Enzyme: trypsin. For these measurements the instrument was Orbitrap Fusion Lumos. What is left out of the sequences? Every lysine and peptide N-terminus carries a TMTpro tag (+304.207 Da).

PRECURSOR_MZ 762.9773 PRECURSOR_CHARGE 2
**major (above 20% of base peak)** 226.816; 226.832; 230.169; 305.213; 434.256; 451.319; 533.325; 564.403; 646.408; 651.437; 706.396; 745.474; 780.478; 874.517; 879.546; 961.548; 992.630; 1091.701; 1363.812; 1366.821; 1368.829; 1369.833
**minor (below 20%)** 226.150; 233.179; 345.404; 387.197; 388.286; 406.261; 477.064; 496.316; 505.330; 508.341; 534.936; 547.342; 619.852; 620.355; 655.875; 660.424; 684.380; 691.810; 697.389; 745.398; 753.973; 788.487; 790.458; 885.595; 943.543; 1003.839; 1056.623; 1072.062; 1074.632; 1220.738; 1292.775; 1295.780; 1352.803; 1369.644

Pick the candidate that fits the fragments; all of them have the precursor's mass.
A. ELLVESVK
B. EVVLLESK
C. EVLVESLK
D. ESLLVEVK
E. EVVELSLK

Candidate C, EVLVESLK.

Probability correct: 99%
Ions assigned: y1 at 451.319, b3 at 646.408, b2 at 533.325, b1 at 434.256, b4 at 745.474, y4 at 780.478, b5 at 874.517, y3 at 651.437, y5 at 879.546, tag ion at 305.213, y7 at 1091.701, b6 at 961.548, y2 at 564.403, y6 at 992.630, b7-H2O at 1056.623, precursor-H2O++ at 753.973, a2 at 505.330, b6-H2O at 943.543, a1 at 406.261, b7 at 1074.632